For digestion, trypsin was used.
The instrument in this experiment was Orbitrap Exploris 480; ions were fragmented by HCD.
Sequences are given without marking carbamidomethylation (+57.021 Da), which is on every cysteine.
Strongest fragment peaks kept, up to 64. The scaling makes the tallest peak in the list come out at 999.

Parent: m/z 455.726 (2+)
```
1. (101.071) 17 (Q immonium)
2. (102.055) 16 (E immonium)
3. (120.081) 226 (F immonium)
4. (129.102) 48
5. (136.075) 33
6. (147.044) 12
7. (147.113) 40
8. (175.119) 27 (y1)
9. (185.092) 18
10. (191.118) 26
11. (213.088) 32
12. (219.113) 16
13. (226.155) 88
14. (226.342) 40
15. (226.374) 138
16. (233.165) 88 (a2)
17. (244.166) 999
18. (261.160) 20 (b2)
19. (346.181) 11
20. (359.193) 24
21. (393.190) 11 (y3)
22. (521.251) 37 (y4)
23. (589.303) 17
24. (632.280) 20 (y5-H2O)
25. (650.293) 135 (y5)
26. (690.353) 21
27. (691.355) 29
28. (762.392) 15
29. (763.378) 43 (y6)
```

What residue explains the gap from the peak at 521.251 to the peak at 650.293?
It works out to 129.042, which fits glutamate (E) (residue mass 129.043).

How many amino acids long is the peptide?
7 amino acid residues.

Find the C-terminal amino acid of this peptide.
Arginine [R].

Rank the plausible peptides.
FLEQSMR
Certainty: confident, 99%

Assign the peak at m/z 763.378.
m/z 763.378 is assigned as y6, that is, the last 6 residues (LEQSMR), charge 1+.

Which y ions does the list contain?
y1, y3, y4, y5 and y6.